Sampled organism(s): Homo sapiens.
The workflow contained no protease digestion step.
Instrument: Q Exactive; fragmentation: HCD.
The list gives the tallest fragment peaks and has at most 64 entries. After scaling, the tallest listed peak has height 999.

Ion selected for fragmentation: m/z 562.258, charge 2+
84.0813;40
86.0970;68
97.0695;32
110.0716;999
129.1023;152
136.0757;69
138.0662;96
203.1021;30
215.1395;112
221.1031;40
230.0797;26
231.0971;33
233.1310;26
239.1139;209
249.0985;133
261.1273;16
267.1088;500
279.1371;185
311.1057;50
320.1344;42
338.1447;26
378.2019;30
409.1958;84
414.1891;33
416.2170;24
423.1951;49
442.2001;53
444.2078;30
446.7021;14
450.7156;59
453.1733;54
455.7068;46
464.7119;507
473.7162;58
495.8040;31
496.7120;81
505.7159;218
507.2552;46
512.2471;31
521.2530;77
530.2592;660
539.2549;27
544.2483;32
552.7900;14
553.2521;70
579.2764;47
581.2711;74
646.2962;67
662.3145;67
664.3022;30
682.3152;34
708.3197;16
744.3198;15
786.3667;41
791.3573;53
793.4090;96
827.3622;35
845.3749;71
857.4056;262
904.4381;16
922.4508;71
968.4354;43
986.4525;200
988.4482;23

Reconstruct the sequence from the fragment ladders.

In neutral form, the 2+ precursor at m/z 562.258 has a mass of 1122.501 Da.

y ions: C-terminus first, starting mass water plus a proton (19.018):
y2 279.1371: +260.1193 = a gap (could be L/I + M(+15.99), or P + Y, in either order)
y3 442.2001: +163.0630 = Y
y(n) 786.3667: +344.1666 = an unresolved gap
y(n) 857.4056: +71.0389 = A
y(n) 986.4525: +129.0469 = E
The gap from the last y ion to the whole peptide (MH+) is 137.06, which corresponds to H

b ladder, starting at 1.007 for a proton, read from the N-terminus:
b2 267.1088: +266.1015 = a gap (could be E + H, in either order)
b3 338.1447: +71.0359 = A
b4 453.1733: +115.0286 = D
b5 581.2711: +128.0978 = K
b6 682.3152: +101.0441 = T
b7 845.3749: +163.0597 = Y
Remainder from the last b ion to MH+ minus water: 260.12 = a gap (could be L/I + M(+15.99), or P + Y, in either order)

These steps get as far as HEADKTY<260.1193>, leaving the gaps open.

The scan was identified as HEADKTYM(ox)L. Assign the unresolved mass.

- M(ox)L: calculated 260.119, observed 260.1193
Total: 1122.502 Da calculated, 1122.501 Da from the precursor.

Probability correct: 0.99
Labelled peaks:
K-NH3 immonium: 84.0813
L/I immonium: 86.0970
H immonium: 110.0716
Y immonium: 136.0757
y2-CH4SO: 215.1395
a2: 239.1139
b2-H2O: 249.0985
y2-H2O: 261.1273
b2: 267.1088
y2: 279.1371
int YM(ox): 311.1057
b3-H2O: 320.1344
b3: 338.1447
y3-CH4SO: 378.2019
b7-H2O²⁺: 414.1891
int ADKT: 416.2170
b7²⁺: 423.1951
y3: 442.2001
int EADK: 444.2078
b4: 453.1733
b8²⁺: 496.7120
parent-CH4SO²⁺: 530.2592
parent-H2O²⁺: 553.2521
b5: 581.2711
b6-H2O: 664.3022
b6: 682.3152
y6: 786.3667
y7-CH4SO: 793.4090
b7-H2O: 827.3622
b7: 845.3749
y7: 857.4056
y8-CH4SO: 922.4508
y8-H2O: 968.4354
y8: 986.4525